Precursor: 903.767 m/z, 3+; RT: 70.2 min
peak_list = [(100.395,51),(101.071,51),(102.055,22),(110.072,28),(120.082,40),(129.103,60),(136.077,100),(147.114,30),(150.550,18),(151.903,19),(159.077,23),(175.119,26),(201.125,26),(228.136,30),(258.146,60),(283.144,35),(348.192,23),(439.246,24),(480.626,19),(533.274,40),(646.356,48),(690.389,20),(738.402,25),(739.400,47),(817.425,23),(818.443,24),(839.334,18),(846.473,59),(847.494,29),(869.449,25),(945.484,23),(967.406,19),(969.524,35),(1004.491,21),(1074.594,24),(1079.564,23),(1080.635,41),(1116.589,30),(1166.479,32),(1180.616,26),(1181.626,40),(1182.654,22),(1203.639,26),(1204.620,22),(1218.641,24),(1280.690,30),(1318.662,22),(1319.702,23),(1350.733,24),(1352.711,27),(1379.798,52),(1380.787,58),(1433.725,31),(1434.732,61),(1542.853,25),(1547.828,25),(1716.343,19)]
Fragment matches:
147.114,y1+ +K
348.192,y3+ +SN
533.274,y5+ +NA
646.356,y6+ +L
846.473,y8+ +TV
1074.594,y10+ +DI
1203.639,y11+ +E
201.125,b2+ +LS
129.103,y1-H2O+
101.071,immonium Q
102.055,immonium E
136.077,immonium Y
Peptide candidates:
#1 LSNEDADEYEVQLEDITVLNASNK	fairly confident
Modified residues: none
Chemical formula: C114H181N29O47
Calculated mass: 2708.2665 Da
Cleavages seen: 8 of 23
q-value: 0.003
Species: Saccharomyces cerevisiae
Order not shown by the fragments: L1-S2, N3-L13, D15-I16, T17-V18, N20-A21, S22-N23

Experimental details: Taxonomy: Saccharomyces cerevisiae. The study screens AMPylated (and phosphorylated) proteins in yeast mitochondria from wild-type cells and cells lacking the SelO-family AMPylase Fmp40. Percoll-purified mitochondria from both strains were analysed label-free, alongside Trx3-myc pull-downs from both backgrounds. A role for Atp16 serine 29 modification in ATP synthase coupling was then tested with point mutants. Proteolysis: trypsin. Peptide fragmentation: HCD.